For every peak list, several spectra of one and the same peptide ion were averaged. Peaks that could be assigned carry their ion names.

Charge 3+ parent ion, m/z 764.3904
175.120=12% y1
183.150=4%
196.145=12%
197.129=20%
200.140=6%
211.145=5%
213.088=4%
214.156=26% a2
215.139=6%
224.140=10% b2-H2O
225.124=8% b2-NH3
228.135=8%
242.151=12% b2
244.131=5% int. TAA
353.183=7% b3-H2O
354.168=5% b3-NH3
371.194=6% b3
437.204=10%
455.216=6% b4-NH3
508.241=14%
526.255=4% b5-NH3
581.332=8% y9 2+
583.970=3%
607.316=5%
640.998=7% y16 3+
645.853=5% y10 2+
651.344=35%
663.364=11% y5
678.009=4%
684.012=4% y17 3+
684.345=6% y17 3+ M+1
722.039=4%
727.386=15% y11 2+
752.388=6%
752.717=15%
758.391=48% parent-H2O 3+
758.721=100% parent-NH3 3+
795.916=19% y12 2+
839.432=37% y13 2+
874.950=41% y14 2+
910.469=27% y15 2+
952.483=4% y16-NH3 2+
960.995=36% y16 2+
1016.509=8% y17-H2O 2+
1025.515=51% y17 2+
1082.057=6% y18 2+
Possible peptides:
1) QLETAASHYETQLRPPFFR, probability 0.99
PTMs: none
Chemical formula: C104H155N29O30
Theoretical neutral mass: 2290.1495 Da
Source protein: Inducible ornithine decarboxylase (speF, P24169)
Order not fixed by the main ion series: T11-R14, P15-F18

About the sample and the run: The sample material stems from Escherichia coli. These are HCD spectra.